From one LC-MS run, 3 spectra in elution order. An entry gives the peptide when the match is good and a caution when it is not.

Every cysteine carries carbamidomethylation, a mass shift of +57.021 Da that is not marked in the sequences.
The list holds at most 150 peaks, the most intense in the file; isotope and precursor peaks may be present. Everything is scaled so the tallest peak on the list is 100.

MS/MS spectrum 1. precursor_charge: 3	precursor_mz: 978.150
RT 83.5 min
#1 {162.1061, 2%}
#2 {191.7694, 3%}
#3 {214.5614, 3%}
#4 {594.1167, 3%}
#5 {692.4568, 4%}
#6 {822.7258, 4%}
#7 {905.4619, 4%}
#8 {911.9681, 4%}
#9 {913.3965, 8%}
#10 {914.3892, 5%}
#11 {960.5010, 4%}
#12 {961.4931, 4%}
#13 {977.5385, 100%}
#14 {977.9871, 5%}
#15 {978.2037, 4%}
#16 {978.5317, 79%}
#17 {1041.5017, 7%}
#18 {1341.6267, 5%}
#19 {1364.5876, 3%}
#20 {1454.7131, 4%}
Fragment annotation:
- y7+, 913.3965
- y8+ +K, 1041.5017
- y11+ +SNV, 1341.6267
- y12+ +I, 1454.7131
- y16++, 911.9681
Best hit: VKGYEN[Deamidated]GNFVGPTIISNVKPNMTCYK at M+1
Match confidence: 50%
Runners-up: VKGYENGN[Deamidated]FVGPTIISNVKPNMTCYK at M+1, 10%; none of these, 40%

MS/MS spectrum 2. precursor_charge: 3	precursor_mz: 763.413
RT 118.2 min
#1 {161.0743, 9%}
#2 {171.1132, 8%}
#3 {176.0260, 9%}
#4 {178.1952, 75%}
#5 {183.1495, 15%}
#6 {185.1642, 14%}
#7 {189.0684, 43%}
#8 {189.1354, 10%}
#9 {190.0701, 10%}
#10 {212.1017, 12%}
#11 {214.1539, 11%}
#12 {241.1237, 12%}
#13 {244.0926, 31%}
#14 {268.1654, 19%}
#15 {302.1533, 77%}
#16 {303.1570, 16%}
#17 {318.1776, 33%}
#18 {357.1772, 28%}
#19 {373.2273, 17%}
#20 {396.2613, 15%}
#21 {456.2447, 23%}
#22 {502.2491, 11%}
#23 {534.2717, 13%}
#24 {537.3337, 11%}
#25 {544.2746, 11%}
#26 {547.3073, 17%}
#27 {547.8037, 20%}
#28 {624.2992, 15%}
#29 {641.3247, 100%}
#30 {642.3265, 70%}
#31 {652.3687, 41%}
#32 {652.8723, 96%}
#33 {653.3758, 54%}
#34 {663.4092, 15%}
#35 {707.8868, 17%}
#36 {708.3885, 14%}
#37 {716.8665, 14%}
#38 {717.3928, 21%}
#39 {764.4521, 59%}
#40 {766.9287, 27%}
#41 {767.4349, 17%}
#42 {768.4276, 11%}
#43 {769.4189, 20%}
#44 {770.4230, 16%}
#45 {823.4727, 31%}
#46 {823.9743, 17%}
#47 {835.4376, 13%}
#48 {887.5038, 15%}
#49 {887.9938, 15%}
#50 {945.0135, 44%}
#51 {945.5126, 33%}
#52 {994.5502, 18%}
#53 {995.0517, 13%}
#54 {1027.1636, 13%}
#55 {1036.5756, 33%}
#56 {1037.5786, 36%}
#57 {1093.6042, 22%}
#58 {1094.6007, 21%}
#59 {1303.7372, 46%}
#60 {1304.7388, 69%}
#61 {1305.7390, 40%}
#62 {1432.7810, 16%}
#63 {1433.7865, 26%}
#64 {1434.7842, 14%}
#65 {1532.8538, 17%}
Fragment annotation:
- y1+ +R[Methyl], 189.1354
- y2+ +E, 318.1776
- y4+ +PE, 544.2746
- y5+ +P, 641.3247
- y6+ +K, 769.4189
- y9+ +PGL, 1036.5756
- y10+ +G, 1093.6042
- y10++, 547.3073
- y12+ +PL, 1303.7372
- y12++, 652.3687
- y13+ +E, 1432.7810
- b2+ +MG, 189.0684
- b3+ +L, 302.1533
- y5-NH3+, 624.2992
- y13-H2O++, 707.8868
- a2+, 161.0743
- int GPG, 212.1017
- int PLG, 268.1654
- int DQL, 357.1772
- int PGLK, 396.2613
- int LVDQ, 456.2447
- b2+ isotope, 190.0701
- b3+ isotope, 303.1570
- y10++ isotope, 547.8037
- y5+ isotope, 642.3265
- y13-H2O++ isotope, 708.3885
- y6+ isotope, 770.4230
- y9+ isotope, 1037.5786
- y10+ isotope, 1094.6007
- y12+ isotope, 1304.7388
- y12+ 2nd isotope, 1305.7390
- y13+ isotope, 1433.7865
- y13+ 2nd isotope, 1434.7842
Best hit: MGLVDQLVEPLGPGLKPPEER[Methyl]
Match confidence: 75%
Runners-up: MGLVDQLVEPLGPGLKPPEE[Methyl]R, 15%
These differ only in where the modification sits.
Protein match: Trifunctional enzyme subunit alpha, mitochondrial (HADHA, P40939)
Protein's organism: Homo sapiens

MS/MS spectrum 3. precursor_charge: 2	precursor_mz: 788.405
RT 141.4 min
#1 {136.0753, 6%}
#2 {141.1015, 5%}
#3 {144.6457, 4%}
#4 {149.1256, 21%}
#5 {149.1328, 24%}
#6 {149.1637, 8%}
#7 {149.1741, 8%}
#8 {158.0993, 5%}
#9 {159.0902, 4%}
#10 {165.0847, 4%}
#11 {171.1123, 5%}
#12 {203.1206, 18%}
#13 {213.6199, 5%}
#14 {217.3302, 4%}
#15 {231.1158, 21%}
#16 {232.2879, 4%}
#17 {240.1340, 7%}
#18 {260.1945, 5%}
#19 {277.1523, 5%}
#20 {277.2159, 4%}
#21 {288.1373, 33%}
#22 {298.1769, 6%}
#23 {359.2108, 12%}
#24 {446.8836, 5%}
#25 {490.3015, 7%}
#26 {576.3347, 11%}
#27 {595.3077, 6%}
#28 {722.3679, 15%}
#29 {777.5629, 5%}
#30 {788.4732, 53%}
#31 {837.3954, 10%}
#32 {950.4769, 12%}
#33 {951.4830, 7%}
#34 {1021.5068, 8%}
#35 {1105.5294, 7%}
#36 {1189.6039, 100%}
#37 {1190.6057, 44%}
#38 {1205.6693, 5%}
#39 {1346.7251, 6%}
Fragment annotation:
- y6+, 722.3679
- y7+ +D, 837.3954
- y8+ +L, 950.4769
- y9+ +A, 1021.5068
- y11+ +PA, 1189.6039
- y11++, 595.3077
- b2+ +MV, 231.1158
- b3+ +G, 288.1373
- a2+, 203.1206
- int PAA, 240.1340
- y8+ isotope, 951.4830
- y11+ isotope, 1190.6057
Best hit: MVGVPAALDMMLTGR[Methyl]
Match confidence: 80%
Runners-up: none of these, 20%

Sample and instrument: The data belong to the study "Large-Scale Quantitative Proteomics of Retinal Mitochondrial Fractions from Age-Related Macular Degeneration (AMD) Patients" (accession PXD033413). The biological material was derived from Homo sapiens. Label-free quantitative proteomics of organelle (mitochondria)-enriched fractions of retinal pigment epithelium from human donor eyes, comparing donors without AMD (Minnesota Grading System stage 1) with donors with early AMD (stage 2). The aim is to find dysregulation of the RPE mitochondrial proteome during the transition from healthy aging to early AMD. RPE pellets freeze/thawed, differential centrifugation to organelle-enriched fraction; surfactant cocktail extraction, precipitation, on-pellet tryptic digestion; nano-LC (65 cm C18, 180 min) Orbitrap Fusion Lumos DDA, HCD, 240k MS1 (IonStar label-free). Sample conditions: material: retinal pigment epithelium, organelle-enriched fraction; clinical group: early AMD (Minnesota Grading System stage 2). Proteolysis was carried out with trypsin. Data were collected on Orbitrap Fusion Lumos.